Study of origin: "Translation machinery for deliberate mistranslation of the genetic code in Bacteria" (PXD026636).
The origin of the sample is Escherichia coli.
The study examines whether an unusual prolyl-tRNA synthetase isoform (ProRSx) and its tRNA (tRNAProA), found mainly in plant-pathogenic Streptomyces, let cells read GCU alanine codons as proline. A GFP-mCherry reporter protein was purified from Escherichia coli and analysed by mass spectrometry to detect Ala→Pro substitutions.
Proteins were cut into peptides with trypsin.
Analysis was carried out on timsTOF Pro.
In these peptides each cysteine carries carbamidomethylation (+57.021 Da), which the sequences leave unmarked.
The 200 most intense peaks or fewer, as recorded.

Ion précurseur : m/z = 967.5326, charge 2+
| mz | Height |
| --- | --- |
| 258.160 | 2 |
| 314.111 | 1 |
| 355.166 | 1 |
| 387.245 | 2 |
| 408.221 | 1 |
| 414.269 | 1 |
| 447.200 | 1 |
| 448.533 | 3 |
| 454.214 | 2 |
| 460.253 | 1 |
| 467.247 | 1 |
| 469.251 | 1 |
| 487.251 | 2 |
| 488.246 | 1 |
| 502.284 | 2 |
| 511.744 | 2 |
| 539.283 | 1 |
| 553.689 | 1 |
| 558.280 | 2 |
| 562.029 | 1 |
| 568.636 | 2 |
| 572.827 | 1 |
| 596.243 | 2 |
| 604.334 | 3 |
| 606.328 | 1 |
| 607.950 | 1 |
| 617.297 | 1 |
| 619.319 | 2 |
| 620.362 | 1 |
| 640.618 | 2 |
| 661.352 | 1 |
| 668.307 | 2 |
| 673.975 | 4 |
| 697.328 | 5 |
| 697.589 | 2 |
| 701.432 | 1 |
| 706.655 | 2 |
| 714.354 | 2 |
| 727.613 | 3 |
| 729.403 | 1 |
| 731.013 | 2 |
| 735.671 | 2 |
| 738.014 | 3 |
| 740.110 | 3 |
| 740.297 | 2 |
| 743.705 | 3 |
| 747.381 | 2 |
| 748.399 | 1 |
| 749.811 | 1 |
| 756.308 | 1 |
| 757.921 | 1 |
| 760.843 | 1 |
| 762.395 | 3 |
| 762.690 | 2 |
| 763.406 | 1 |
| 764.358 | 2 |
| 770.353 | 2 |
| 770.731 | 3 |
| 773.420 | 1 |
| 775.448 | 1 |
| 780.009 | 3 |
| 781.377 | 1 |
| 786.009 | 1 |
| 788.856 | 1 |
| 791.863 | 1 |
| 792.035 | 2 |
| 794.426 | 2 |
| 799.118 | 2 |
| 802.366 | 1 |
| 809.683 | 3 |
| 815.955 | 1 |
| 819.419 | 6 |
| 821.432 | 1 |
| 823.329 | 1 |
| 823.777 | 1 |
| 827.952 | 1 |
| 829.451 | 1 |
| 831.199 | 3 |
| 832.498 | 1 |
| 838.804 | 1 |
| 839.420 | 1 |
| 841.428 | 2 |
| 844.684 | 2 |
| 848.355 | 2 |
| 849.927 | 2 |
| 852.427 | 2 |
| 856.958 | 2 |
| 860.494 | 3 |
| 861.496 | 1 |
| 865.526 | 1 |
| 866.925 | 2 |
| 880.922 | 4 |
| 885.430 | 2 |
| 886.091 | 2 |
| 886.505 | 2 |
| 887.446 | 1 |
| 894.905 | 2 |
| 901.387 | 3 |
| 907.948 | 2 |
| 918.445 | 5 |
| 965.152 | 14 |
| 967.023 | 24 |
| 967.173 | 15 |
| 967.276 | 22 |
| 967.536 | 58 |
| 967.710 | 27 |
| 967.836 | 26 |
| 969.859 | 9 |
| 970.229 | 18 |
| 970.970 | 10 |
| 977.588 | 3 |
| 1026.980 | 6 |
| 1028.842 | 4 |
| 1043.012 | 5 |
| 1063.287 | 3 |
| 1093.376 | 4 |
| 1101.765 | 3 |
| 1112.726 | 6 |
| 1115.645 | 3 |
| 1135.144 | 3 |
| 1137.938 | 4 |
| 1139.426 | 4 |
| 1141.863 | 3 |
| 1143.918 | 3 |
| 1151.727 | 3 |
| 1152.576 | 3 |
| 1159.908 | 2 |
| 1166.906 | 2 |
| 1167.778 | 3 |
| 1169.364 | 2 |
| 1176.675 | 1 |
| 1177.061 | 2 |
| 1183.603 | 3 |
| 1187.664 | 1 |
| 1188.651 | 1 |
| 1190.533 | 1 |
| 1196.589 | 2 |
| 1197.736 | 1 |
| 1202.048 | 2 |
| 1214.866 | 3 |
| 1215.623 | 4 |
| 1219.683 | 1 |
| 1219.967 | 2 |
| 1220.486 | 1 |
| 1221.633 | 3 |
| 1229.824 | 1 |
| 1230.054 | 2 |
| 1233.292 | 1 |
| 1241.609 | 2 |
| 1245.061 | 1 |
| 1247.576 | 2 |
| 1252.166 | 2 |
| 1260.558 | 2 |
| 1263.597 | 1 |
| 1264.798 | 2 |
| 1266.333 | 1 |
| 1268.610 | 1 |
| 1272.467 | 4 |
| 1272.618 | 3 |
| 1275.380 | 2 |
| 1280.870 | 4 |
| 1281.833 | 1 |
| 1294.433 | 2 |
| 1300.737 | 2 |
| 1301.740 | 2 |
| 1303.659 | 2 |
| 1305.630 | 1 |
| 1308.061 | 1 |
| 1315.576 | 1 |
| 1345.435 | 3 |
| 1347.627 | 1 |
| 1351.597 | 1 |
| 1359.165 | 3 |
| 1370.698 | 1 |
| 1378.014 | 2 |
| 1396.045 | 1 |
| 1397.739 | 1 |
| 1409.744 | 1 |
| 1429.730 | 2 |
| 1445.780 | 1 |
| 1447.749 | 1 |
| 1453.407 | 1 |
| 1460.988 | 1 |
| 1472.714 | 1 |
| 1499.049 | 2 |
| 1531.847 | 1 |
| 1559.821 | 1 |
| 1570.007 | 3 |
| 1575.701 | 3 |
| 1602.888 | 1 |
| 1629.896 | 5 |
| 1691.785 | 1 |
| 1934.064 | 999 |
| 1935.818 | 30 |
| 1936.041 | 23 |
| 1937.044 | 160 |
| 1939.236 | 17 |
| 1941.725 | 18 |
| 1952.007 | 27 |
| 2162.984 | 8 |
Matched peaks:
604.334	y6
661.352	y7
762.395	y8
819.419	y9
502.284	y11++
1187.664	y13
1300.737	y14
860.494	b7
1115.645	b10
1445.780	b14
1629.896	b16
488.246	b4-NH3
617.297	b5-NH3
729.403	b6-H2O
832.498	a7
967.536	parent++
1934.064	parent
861.496	b7 isotope
1301.740	y14 isotope
Proposed sequence: KTFQEILAALGTGDALASK (toss-up, 60%); alternatively something unlisted (toss-up, 40%)
Measured neutral mass: 1933.051 Da